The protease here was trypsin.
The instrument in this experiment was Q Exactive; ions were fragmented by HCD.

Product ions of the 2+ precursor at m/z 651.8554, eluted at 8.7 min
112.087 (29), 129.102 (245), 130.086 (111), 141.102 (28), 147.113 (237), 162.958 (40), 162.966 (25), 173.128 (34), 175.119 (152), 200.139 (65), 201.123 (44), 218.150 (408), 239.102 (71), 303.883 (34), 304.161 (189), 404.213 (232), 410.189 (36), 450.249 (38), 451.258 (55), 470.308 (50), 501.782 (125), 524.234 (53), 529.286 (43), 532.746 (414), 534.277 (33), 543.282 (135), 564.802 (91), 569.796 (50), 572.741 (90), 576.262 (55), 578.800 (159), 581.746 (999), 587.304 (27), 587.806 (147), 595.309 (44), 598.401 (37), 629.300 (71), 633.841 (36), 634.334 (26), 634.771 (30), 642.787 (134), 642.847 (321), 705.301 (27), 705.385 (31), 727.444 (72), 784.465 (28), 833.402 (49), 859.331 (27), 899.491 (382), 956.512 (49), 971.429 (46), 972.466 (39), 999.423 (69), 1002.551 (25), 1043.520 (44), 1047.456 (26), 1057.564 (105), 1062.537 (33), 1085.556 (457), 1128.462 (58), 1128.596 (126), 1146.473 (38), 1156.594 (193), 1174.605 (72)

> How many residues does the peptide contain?
12 amino acid residues.

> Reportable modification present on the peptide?
None.

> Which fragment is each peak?
R-NH3 immonium 112.087, y1-H2O 129.102, y1-NH3 130.086, y1 147.113, a2 173.128, y2-H2O 200.139, b2 201.123, y2 218.150, y4 404.213, b8^2 450.249, b4 470.308, b10-H2O^2 534.277, b10^2 543.282, b11-H2O^2 569.796, y6 576.262, b11^2 578.800, y11^2 595.309, b5 598.401, precursor-H2O^2 642.847, y7 705.301, b6 727.444, b7 784.465, y8 833.402, b8 899.491, b9 956.512, y9-NH3 972.466, a10 1057.564, b10 1085.556, a11 1128.596, b11 1156.594

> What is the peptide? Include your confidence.
LSIRKEGDGEAK - 0.99

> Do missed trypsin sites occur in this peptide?
Yes: after R4 and K5 (2 in all).